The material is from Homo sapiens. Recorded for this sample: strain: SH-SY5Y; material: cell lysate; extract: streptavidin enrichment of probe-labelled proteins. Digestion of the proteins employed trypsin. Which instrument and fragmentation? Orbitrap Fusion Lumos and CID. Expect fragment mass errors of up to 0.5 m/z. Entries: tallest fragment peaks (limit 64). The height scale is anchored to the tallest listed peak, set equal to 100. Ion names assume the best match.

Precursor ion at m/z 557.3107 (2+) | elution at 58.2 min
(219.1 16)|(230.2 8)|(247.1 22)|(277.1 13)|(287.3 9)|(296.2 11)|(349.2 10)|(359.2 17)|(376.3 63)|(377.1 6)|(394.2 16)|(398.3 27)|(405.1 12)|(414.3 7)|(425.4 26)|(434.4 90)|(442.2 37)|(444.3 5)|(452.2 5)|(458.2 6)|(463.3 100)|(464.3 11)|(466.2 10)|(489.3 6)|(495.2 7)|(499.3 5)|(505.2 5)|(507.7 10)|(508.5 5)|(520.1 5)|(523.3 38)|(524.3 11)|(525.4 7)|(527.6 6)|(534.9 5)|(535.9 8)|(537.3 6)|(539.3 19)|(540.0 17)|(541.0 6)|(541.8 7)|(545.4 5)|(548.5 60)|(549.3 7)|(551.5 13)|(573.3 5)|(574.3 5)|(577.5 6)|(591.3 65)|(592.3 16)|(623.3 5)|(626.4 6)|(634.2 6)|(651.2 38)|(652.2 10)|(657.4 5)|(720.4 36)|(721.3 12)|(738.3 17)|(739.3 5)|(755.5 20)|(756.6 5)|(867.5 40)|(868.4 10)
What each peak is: a2 219.1 | b2 247.1 | y1-NH3 359.2 | y1 376.3 | b3 394.2 | y5-H2O²⁺ 425.4 | y5²⁺ 434.4 | y2 463.3 | y2 M+1 464.3 | a4 495.2 | b4-H2O 505.2 | y6²⁺ 507.7 | b4 523.3 | b4 M+1 524.3 | parent-H2O²⁺ 548.5 | y3-H2O 573.3 | y3 591.3 | y3 M+1 592.3 | a5 623.3 | b5-NH3 634.2 | b5 651.2 | b5 M+1 652.2 | y4 720.4 | b6 738.3 | b6 M+1 739.3 | y5 867.5 | y5 M+1 868.4
Likeliest peptide: VFFEQSK[TMT6plex]
Estimated confidence: 0.99
Precursor mass error: -0.0 ppm
Matched intensity: 68%
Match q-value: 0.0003
Protein: DNA ligase 3 (LIG3, P49916)
Residues: 356-362